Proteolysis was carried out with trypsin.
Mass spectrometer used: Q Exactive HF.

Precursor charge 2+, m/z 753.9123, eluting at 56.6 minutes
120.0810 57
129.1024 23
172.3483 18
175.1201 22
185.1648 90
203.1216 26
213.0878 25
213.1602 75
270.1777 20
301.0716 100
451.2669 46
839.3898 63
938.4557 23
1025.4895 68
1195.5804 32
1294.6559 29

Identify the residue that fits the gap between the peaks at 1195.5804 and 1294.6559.
The residue matching the gap of 99.0755 is valine (V), residue mass 99.0684.

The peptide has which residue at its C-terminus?
The residue is arginine (R).

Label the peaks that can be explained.
175.12: y1 +R | 451.27: y3 +LY | 839.39: y7 | 938.46: y8 +V | 1025.49: y9 +S | 1195.58: y11 +GI | 1294.66: y12 +V | 213.16: b2 +LV | 185.16: a2

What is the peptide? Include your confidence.
1) LVVGISVGSEDLYR: 99%

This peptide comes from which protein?
Probable glucan endo-1,3-beta-glucosidase eglC (eglC, Q4WG16, Aspergillus fumigatus), residues 119 to 132 (not unique: other genes encoding it, 8).